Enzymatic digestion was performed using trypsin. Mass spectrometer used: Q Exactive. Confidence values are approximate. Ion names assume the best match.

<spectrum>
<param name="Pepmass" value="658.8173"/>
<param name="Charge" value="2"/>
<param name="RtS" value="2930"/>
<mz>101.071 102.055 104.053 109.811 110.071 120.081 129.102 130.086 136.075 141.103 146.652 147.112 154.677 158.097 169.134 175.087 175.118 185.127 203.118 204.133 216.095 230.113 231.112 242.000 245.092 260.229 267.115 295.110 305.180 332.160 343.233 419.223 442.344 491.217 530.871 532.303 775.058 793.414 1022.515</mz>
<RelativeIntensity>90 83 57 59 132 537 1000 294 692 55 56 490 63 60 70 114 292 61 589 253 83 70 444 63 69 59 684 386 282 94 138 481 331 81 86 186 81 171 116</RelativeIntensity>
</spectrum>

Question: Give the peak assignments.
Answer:
ion	m/z
Imm-Q	101.071
Imm-M	104.053
Imm-F	120.081
y1-H2O	129.102
y1-NH3	130.086
y1	147.112
y2	204.133
internal-NT	216.095
internal-TQ	230.113
b2-CH4SO	231.112
a2	267.115
b2	295.110
y3	305.180
b3-CH4SO	332.160
y4	419.223
y5	532.303
y7	793.414
y9	1022.515

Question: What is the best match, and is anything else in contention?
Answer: M[Oxidation]FTQNFLNTGK
Confidence: 0.99
Could also be: none